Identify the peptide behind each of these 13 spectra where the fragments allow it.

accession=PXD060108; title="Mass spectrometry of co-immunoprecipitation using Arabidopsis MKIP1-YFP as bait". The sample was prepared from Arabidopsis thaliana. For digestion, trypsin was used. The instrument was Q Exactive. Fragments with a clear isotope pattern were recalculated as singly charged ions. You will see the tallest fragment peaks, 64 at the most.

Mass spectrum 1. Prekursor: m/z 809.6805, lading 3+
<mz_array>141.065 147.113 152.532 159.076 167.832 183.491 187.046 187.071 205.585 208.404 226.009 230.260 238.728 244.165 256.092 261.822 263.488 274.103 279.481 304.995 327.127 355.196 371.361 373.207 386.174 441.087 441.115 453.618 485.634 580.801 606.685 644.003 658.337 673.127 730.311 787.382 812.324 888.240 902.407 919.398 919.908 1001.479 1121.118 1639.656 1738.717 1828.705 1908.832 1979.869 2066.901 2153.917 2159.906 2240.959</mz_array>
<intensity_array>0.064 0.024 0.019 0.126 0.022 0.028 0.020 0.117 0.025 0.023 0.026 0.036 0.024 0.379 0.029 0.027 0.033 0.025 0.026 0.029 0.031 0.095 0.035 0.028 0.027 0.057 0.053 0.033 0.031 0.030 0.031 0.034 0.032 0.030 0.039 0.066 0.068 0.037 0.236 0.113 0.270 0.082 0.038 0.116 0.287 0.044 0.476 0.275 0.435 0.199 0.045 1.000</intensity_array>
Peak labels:
m/z 147.113: y1
m/z 159.076: a2
m/z 187.071: b2
m/z 244.165: y2
m/z 256.092: b3-H2O
m/z 274.103: b3
m/z 355.196: y3-H2O
m/z 373.207: y3
m/z 658.337: y6
m/z 787.382: y7
m/z 902.407: y8
m/z 919.398: y16(2+)
m/z 1001.479: y9
m/z 1639.656: y14
m/z 1738.717: y15
m/z 1908.832: y17
m/z 1979.869: y18
m/z 2066.901: y19
m/z 2153.917: y20
m/z 2240.959: y21
Top candidate: GESSSAAVVQDDEEVDEEGVEPK and a sodium ion in place of a proton (+21.982 Da), position not fixed by the fragments
Certainty: probable

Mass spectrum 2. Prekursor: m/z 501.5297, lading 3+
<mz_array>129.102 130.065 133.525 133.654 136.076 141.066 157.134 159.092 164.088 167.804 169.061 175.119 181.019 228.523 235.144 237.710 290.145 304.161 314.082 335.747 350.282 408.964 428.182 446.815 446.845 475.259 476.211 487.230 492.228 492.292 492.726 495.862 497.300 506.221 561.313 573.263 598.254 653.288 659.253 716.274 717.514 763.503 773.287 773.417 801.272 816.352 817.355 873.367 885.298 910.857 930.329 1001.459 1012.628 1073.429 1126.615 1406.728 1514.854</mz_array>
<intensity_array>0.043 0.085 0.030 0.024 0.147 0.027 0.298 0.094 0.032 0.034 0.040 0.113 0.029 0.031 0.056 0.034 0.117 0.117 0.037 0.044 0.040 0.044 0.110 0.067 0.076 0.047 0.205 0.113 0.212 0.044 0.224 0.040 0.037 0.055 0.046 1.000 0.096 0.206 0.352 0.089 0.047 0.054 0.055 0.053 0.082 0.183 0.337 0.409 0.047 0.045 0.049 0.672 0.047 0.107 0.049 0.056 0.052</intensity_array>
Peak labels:
m/z 136.076: immonium Y
m/z 159.092: immonium W
m/z 169.061: b2-NH3
m/z 175.119: y1
m/z 290.145: y2
m/z 476.211: y4
m/z 573.263: y5
m/z 659.253: y10(2+)
m/z 716.274: y11(2+)
m/z 930.329: b7
m/z 1073.429: y8
Top candidate: ANDEYWEPGEDR, carrying a sodium ion in place of a proton (+21.982 Da) at an undetermined site
Certainty: probable

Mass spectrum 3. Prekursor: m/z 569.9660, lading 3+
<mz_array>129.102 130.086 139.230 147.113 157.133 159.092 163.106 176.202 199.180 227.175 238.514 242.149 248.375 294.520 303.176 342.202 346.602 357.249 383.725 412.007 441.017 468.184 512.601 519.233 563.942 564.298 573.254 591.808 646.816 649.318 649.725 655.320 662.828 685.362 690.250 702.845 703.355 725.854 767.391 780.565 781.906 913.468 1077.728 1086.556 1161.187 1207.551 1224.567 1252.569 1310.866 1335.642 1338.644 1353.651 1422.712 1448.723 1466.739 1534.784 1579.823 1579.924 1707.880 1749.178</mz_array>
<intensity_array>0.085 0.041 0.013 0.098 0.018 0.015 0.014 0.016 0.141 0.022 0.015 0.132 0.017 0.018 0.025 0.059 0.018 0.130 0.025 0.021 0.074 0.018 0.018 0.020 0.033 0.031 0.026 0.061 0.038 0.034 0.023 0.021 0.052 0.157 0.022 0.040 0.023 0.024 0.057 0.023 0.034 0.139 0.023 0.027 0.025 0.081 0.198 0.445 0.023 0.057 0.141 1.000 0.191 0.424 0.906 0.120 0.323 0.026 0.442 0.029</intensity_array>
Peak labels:
m/z 129.102: y1-H2O
m/z 130.086: y1-NH3
m/z 147.113: y1
m/z 199.180: II-CO internal
m/z 227.175: II internal
m/z 242.149: b3
m/z 357.249: y3
m/z 781.906: y15-NH3(2+)
m/z 1252.569: b13
m/z 1335.642: y13-H2O
m/z 1353.651: y13
m/z 1466.739: y14
m/z 1579.823: y15
m/z 1707.880: parent
Top candidate: GAIIGDTIVSGTEVPIK, carrying a calcium ion in place of two protons (+37.947 Da) at an undetermined site
Certainty: possible

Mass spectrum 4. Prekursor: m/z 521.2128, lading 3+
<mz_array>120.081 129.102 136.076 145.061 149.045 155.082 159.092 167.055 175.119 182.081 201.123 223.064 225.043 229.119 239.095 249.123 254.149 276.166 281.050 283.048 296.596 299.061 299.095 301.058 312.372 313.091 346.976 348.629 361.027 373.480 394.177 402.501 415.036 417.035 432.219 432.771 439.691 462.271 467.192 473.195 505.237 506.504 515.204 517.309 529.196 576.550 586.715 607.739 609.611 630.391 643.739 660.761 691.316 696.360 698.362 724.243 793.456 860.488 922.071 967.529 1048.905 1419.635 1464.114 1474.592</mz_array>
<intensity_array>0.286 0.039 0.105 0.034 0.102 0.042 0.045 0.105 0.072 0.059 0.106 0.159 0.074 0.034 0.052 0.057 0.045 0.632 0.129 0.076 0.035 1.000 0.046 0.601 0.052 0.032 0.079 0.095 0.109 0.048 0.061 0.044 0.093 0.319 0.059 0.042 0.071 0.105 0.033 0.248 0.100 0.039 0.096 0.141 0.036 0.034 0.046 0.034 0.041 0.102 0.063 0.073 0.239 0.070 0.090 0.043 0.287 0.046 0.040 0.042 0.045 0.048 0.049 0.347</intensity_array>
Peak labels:
m/z 120.081: immonium F
m/z 145.061: b2
m/z 159.092: immonium W
m/z 175.119: y1
m/z 276.166: y2
m/z 473.195: y11(3+)
m/z 505.237: y4
m/z 515.204: parent-H2O(3+)
m/z 660.761: y10(2+)
m/z 691.316: y5
m/z 724.243: b7
m/z 1474.592: y12
Top candidate: SGPDTEVFWNDTR + a calcium ion in place of two protons (+37.947 Da) (site open)
Certainty: probable

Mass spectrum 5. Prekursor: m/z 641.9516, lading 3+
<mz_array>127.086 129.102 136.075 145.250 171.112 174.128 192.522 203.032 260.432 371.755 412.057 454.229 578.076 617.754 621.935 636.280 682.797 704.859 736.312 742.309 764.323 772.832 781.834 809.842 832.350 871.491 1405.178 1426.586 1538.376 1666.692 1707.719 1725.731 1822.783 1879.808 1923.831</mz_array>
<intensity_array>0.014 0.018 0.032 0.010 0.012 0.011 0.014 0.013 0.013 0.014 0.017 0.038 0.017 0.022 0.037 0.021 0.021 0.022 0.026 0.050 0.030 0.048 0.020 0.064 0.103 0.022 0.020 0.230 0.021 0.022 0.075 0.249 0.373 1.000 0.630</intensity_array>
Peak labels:
m/z 129.102: y1-H2O
m/z 136.075: immonium Y
m/z 171.112: a2
m/z 454.229: y4
m/z 617.754: y13(2+)
m/z 636.280: parent-NH3(3+)
m/z 772.832: y16-H2O(2+)
m/z 781.834: y16(2+)
m/z 1707.719: y17-H2O
m/z 1725.731: y17
m/z 1822.783: y18
m/z 1923.831: parent
Top candidate: TPYNTLGGGANTVADGYSK with a calcium ion in place of two protons (+37.947 Da) (unlocalised)
Certainty: possible

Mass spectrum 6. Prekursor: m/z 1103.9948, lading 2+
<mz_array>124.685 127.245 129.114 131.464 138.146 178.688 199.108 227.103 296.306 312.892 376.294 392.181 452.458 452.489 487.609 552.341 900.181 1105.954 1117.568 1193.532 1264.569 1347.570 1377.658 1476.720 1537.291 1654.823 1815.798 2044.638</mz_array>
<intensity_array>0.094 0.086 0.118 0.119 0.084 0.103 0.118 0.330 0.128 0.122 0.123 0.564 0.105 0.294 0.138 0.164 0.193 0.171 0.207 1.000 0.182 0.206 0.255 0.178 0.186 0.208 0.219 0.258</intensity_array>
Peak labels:
m/z 199.108: EP-CO internal
m/z 227.103: EP internal
m/z 392.181: y3
m/z 1193.532: y10
m/z 1264.569: y11
m/z 1377.658: y12
m/z 1476.720: y13
m/z 1815.798: b16
Top candidate: NEDGEWVLAPVEEEPVPEF with a sodium ion in place of a proton (+21.982 Da) (unlocalised)
Certainty: possible

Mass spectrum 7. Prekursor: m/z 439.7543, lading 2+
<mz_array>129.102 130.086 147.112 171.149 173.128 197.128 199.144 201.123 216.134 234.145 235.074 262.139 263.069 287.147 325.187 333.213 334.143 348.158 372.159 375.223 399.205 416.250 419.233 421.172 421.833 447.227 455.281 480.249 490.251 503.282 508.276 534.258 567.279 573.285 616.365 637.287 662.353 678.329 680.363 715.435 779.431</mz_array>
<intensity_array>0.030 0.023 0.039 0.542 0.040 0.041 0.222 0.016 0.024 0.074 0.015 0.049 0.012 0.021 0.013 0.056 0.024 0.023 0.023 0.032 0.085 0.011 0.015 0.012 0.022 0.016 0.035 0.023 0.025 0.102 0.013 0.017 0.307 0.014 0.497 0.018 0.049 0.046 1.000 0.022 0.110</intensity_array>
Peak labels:
m/z 129.102: y1-H2O
m/z 130.086: y1-NH3
m/z 147.112: y1
m/z 173.128: a2
m/z 201.123: b2
m/z 262.139: y2
m/z 375.223: y3
m/z 416.250: b4
m/z 503.282: b5
m/z 616.365: b6
Top candidate: SLKSSIDK as its M+1 isotope
Certainty: probable
Explained intensity: 22%

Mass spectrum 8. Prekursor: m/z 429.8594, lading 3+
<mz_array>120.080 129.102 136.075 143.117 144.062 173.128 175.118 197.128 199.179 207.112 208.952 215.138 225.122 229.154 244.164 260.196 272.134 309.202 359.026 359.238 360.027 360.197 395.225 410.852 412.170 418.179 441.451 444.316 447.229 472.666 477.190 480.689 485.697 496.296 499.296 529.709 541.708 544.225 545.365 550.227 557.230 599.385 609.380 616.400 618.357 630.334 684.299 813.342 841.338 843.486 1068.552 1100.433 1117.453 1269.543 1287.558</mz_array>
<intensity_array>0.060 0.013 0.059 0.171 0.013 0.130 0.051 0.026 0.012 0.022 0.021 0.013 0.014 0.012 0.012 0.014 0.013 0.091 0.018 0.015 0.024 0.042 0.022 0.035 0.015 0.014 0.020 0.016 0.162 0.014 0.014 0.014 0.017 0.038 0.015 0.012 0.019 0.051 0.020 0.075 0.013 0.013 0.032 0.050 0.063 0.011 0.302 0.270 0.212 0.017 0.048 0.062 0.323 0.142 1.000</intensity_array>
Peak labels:
m/z 120.080: immonium F
m/z 143.117: a2
m/z 175.118: y1
m/z 272.134: y2-NH3
m/z 360.197: y3
m/z 410.852: y11(3+)
m/z 412.170: y8-H2O(2+)
m/z 485.697: y9(2+)
m/z 550.227: y10-H2O(2+)
m/z 813.342: a8
m/z 841.338: b8
m/z 1100.433: y10-NH3
m/z 1117.453: y10
m/z 1287.558: parent
Top candidate: GIFEGGLESANR with a calcium ion in place of two protons (+37.947 Da); the site is not settled
Certainty: probable

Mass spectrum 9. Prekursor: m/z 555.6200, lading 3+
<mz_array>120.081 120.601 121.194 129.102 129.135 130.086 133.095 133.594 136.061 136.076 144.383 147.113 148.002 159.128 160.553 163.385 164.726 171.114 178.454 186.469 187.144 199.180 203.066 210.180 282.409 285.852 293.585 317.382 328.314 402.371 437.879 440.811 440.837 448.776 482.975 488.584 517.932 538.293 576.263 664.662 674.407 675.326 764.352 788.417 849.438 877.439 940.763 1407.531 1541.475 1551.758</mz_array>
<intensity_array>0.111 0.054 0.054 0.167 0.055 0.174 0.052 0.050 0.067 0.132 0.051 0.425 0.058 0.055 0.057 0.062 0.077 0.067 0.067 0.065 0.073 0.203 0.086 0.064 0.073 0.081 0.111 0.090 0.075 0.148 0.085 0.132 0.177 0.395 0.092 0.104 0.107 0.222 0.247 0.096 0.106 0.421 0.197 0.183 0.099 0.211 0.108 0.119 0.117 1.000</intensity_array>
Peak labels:
m/z 129.102: y1-H2O
m/z 130.086: y1-NH3
m/z 147.113: y1
m/z 171.114: b2
m/z 576.263: y5
m/z 675.326: y6
m/z 764.352: b7
m/z 788.417: y7
m/z 849.438: a8
m/z 877.439: b8
m/z 1551.758: y14
Top candidate: IGNNEITILVNDAEK with a sodium ion in place of a proton (+21.982 Da); the site is not settled
Certainty: probable
Protein: ATP synthase epsilon chain, chloroplastic (atpE, P09468)
Location: 69-83
Taxon: Arabidopsis thaliana

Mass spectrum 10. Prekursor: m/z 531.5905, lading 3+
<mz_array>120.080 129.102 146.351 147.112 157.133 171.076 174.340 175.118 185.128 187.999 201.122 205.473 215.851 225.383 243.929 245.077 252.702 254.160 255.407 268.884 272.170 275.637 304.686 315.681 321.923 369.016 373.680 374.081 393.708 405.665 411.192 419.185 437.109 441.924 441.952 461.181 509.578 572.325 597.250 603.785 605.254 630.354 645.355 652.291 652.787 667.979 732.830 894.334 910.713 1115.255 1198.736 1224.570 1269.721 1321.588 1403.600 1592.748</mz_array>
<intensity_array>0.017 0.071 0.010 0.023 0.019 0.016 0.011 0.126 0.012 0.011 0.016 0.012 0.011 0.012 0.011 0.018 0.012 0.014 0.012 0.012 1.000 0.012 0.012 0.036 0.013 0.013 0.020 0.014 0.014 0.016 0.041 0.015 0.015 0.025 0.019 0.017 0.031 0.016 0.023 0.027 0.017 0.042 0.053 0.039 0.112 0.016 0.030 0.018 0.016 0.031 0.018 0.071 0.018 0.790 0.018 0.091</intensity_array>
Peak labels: none made
Top candidate: no reliable match

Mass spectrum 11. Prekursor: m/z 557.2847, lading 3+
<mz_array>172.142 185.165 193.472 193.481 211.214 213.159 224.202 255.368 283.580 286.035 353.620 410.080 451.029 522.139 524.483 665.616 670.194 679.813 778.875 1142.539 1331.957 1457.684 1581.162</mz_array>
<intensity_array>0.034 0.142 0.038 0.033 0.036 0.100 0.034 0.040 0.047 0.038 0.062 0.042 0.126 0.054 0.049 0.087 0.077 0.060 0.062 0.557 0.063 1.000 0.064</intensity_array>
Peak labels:
m/z 185.165: a2
m/z 213.159: b2
m/z 679.813: y12(2+)
m/z 778.875: y14(2+)
m/z 1142.539: y10
m/z 1457.684: y13
Top candidate: IVVTDPDSVFDALTR plus a sodium ion in place of a proton (+21.982 Da), site not determined
Certainty: unlikely

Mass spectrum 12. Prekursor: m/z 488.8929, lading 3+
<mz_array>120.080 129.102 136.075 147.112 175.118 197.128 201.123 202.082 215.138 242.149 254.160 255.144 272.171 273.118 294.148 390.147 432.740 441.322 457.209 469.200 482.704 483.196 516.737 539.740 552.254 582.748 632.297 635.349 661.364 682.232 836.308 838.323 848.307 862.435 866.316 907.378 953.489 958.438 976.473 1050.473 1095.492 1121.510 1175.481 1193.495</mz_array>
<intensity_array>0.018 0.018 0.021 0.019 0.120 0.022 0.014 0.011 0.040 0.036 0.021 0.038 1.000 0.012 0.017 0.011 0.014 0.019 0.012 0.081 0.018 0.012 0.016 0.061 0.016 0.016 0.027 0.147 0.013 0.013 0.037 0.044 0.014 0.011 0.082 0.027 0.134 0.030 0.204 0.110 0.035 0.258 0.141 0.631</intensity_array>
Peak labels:
m/z 175.118: y1
m/z 202.082: b2
m/z 254.160: y2-H2O
m/z 255.144: y2-NH3
m/z 272.171: y2
m/z 273.118: b3
m/z 632.297: y11(2+)
m/z 682.232: b6
m/z 838.323: a8
m/z 848.307: b8-H2O
m/z 866.316: b8
m/z 1175.481: b11-H2O
m/z 1193.495: b11
Top candidate: SNAELEPSVLDPR with a calcium ion in place of two protons (+37.947 Da); the site is not settled
Certainty: probable

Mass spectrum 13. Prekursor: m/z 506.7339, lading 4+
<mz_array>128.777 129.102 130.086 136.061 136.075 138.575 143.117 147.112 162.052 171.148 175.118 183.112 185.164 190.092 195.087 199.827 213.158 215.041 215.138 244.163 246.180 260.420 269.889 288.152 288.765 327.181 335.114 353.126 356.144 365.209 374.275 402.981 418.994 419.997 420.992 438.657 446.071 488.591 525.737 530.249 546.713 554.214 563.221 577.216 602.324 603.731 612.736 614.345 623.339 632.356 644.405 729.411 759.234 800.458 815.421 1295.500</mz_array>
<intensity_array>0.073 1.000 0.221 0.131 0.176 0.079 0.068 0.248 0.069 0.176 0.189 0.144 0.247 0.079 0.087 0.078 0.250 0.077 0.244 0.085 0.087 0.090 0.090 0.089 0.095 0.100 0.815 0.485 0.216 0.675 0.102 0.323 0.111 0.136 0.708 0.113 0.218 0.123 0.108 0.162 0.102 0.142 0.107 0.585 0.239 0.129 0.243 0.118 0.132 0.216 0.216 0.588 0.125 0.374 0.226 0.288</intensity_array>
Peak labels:
m/z 129.102: y1-H2O
m/z 130.086: y1-NH3
m/z 147.112: y1
m/z 356.144: PEE internal
m/z 365.209: y6(2+)
m/z 374.275: y3
m/z 577.216: b11(2+)
m/z 603.731: b12-H2O(2+)
m/z 612.736: b12(2+)
m/z 614.345: y5-H2O
m/z 632.356: y5
m/z 729.411: y6
m/z 1295.500: b13
Top candidate: KDGEEGEEAAVAAPEEVKK and a calcium ion in place of two protons (+37.947 Da), position not fixed by the fragments
Certainty: possible